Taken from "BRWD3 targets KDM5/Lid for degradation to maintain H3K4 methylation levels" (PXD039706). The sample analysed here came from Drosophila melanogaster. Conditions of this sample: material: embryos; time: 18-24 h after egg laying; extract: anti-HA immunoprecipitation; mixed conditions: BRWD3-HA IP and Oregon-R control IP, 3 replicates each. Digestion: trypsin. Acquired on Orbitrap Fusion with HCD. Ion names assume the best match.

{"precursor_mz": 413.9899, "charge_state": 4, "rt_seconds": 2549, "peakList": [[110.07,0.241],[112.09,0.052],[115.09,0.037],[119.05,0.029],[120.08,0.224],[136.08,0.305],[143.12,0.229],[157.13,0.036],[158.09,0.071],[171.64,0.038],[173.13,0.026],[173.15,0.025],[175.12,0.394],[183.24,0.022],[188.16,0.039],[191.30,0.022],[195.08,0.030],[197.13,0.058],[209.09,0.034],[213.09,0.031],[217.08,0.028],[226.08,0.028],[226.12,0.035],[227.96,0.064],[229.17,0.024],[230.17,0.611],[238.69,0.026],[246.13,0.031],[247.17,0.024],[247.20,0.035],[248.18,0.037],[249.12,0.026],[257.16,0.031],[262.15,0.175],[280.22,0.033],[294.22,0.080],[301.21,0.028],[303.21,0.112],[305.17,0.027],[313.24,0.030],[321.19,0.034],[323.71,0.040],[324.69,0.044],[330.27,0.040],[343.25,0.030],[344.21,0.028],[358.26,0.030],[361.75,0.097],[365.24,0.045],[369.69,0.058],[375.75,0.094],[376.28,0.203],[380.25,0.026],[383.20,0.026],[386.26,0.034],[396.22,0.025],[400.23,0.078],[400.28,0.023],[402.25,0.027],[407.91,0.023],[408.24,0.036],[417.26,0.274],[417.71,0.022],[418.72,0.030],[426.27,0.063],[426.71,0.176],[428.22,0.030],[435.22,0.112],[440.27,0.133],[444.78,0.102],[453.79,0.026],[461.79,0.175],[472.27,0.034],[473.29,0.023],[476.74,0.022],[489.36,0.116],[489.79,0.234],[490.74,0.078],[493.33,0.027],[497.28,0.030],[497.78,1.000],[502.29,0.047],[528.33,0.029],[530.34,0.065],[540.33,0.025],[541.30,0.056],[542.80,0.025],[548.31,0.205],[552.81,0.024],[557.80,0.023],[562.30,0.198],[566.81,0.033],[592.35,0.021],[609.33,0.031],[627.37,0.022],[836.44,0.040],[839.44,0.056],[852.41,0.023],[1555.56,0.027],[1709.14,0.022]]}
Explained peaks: {"376.28": "y1 +K[TMT6plex]", "489.36": "y2 +L", "344.21": "b1 +[TMT6plex]-N", "472.27": "b2 +Q", "609.33": "b3 +H", "305.17": "b3++", "369.69": "b4++ +E", "852.41": "b5 +N", "426.71": "b5++", "490.74": "b6++ +Q", "358.26": "y1-H2O", "417.71": "b5-H2O++", "110.07": "Imm-H", "230.17": "whole tag"}
Suggested sequence: [TMT6plex]-NQHENQAILK[TMT6plex]
Reliability: probable, 90%
Mods: a TMT 6/10/11-plex tag on the N-terminus and a TMT 6/10/11-plex tag on K10
Calculated mass: 1651.9411 Da
Error: -6.4 ppm
Protein: Large ribosomal subunit protein eL33 (RpL35A, Q9VNB9)
Position in protein: 65-74
Species: Drosophila melanogaster
Order not shown by the fragments: A7-I8